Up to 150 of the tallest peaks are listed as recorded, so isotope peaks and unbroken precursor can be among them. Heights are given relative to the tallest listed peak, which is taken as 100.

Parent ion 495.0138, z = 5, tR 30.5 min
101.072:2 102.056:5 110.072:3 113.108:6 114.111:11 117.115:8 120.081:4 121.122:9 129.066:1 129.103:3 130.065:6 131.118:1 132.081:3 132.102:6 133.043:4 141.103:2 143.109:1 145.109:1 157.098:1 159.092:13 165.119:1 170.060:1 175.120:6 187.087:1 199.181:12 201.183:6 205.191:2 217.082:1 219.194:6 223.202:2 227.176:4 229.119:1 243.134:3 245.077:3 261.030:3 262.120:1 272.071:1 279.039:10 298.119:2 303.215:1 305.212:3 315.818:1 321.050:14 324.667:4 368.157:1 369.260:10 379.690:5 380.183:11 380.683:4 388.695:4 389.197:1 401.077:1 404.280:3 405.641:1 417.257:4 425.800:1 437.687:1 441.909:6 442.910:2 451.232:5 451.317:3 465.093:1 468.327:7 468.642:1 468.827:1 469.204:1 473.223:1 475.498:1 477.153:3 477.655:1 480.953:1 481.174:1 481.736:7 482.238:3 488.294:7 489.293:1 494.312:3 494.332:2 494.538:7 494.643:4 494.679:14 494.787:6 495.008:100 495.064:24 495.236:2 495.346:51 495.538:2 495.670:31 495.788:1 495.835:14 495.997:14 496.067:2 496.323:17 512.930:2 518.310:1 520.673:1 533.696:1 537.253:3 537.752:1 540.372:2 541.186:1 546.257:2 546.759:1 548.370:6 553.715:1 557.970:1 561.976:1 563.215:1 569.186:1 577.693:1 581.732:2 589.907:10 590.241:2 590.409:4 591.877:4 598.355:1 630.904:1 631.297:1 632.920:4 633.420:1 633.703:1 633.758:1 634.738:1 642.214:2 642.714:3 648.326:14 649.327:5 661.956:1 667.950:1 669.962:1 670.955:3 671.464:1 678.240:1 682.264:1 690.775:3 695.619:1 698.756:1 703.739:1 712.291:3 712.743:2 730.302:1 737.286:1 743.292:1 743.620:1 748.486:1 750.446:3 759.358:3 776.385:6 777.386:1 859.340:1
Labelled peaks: 648.33 [y(5)], 159.09 [Imm-W], 199.18 [a(2)], 380.18 [y(6)-NH3++], 481.74 [y(7)++], 488.29 [y(4)], 175.12 [y(1)], 776.39 [y(6)], 102.06 [Imm-E], 649.33 [y(5) 13C], 133.04 [Imm-C(cam)], 324.67 [y(5)++], 380.68 [y(6)-NH3++ 13C], 388.70 [y(6)++], 417.26 [y(3)], 227.18 [b(2)], 482.24 [y(7)++ 13C], 537.25 [y(8)-H2O++], 110.07 [Imm-H], 759.36 [y(6)-NH3], 690.78 [b(11)++], 101.07 [Imm-Q], 581.73 [b(9)-NH3++], 546.26 [y(8)++], 473.22 [y(7)-NH3++], 777.39 [y(6) 13C], 389.20 [y(6)++ 13C], 631.30 [y(5)-NH3], 695.62 [y(16)+++], 546.76 [y(8)++ 13C], 303.22 [y(2)], 541.19 [internal-C(cam)ENH], 489.29 [y(4) 13C], 682.26 [b(11)-NH3++], 537.75 [y(8)-H2O++ 13C]
Putative IDs:
1. LLC(cam)ENHHC(cam)DSNEWQC(cam)ANKR	0.99
Molecular formula: C99H151N35O34S3
Calculated mass: 2470.0325 Da
Neutral mass: 2470.033 Da

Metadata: The sample was taken from Homo sapiens. Recorded for this sample: material: kidney tissue; method: LC-MS/MS, Q Exactive HF. Digested with trypsin. Fragmentation was done with HCD.